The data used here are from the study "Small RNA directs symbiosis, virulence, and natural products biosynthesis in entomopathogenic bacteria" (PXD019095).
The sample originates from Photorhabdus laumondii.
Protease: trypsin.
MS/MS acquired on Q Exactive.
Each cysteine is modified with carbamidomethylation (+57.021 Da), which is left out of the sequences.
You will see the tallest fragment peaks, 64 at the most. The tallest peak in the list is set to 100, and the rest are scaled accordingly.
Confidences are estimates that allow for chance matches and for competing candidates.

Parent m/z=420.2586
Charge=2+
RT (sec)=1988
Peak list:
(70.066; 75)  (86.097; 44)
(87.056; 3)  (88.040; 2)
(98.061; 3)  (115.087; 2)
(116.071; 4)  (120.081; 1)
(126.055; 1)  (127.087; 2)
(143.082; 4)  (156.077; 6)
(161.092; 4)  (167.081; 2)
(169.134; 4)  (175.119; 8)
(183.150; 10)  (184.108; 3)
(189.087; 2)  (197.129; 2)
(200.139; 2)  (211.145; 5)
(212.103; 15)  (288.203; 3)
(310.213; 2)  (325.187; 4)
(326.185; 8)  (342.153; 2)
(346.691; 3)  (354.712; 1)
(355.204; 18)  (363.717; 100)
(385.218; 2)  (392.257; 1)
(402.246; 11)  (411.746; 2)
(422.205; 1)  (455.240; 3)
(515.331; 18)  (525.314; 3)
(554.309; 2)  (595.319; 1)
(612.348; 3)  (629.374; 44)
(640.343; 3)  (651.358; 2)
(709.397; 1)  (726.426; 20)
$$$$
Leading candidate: LPNINIR (99%)
Bonds covered: 6 of 6 | Precursor neutral mass: 838.503 Da | Residues whose order the peaks leave open: none
What each peak is: 70.066 is imm(P), 86.097 is imm(L/I), 87.056 is imm(N), 175.119 is y1, 183.150 is a2, 184.108 is int PN-CO, 211.145 is b2, 212.103 is int PN, 288.203 is y2, 325.187 is b3, 355.204 is y6-NH3²⁺, 363.717 is y6²⁺, 385.218 is y3-NH3, 402.246 is y3, 411.746 is precursor-NH3²⁺, 515.331 is y4, 612.348 is y5-NH3, 629.374 is y5, 709.397 is y6-NH3, 726.426 is y6